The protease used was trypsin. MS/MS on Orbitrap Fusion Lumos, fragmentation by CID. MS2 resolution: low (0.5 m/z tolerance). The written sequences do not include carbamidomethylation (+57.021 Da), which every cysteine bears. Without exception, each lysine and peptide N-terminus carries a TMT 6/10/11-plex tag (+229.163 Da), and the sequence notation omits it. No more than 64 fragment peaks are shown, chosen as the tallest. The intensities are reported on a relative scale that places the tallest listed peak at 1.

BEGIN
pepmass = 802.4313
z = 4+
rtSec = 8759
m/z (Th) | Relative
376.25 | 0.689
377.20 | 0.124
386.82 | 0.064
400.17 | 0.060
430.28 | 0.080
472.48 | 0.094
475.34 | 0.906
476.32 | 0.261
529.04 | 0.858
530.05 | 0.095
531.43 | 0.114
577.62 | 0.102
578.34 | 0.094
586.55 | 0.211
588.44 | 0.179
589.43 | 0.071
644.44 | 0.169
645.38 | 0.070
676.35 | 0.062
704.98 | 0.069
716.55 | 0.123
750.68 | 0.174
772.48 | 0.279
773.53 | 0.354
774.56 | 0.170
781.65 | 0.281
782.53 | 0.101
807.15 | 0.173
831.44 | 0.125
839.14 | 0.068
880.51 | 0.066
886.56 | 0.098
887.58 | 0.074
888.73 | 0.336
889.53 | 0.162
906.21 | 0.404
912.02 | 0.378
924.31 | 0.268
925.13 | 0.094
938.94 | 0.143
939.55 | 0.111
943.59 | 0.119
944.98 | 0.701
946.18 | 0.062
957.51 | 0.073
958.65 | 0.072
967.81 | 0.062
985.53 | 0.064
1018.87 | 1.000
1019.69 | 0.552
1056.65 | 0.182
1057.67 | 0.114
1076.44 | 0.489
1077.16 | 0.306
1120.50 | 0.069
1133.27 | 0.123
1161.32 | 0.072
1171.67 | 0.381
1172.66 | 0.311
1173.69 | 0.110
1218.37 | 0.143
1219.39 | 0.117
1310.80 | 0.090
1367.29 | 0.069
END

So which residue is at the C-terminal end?
K (lysine).

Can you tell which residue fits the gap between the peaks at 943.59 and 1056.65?
Difference 113.06, in line with leucine or isoleucine (L/I) (residue mass 113.08).

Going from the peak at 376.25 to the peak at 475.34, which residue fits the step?
The gap comes to 99.09. The residue that fits is valine (V), residue mass 99.07.

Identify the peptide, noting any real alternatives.
TVTLQGNLDPCALYASEEEIGQLVK, probability 0.99

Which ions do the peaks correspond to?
{"376.25": "y1", "377.20": "y1 iso1", "386.82": "b5^2+", "430.28": "b2", "475.34": "y2", "476.32": "y2 iso1", "529.04": "b8^2+", "531.43": "b3", "586.55": "b9^2+", "588.44": "y3", "589.43": "y3 iso1", "644.44": "b4", "645.38": "b4 iso1", "716.55": "y4", "750.68": "b12^2+", "772.48": "b5", "773.53": "y5", "774.56": "y5 iso1", "807.15": "b13^2+", "886.56": "y6", "888.73": "b14^2+", "924.31": "b15^2+", "943.59": "b7", "967.81": "b16^2+", "1018.87": "y16^2+", "1056.65": "b8", "1057.67": "b8 iso1", "1076.44": "y17^2+", "1161.32": "b19^2+", "1171.67": "b9", "1172.66": "b9 iso1", "1218.37": "y20^2+"}

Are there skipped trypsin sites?
Count: 0.